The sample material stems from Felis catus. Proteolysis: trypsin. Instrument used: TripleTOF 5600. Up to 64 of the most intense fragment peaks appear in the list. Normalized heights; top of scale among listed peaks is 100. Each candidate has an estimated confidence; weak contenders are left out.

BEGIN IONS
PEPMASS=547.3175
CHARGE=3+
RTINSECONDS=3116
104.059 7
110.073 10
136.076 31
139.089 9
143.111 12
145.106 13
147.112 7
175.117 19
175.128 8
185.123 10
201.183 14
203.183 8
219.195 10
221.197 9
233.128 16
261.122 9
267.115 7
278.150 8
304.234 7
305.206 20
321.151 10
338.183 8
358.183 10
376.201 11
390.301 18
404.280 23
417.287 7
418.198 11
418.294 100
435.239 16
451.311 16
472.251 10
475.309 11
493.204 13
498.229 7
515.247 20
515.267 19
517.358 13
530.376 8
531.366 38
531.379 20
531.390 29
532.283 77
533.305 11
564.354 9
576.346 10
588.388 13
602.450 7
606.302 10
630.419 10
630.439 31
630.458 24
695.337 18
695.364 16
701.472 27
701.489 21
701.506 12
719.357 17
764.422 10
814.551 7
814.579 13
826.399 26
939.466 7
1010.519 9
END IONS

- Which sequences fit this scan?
  [iTRAQ8plex]-LIVALMYPPYR
Est. probability: 99%
Close rivals: none

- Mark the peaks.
  418.294  b1
532.283  y4
136.076  immonium Y
826.399  y6
630.458  b3
701.489  b4
531.379  b2
515.267  y4-NH3
175.117  y1
390.301  a1
233.128  internal YP-CO
435.239  y3
695.364  y5
814.579  b5
321.151  y2-NH3
261.122  internal YP
1010.519  y8
338.183  y2
939.466  y7
602.450  a3

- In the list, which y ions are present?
  y1, y2, y3, y4, y5, y6, y7 and y8.

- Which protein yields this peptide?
  Annexin (LOC101087010, A0ABI7WPZ0), residues 86 to 96.

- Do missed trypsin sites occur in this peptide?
  Zero.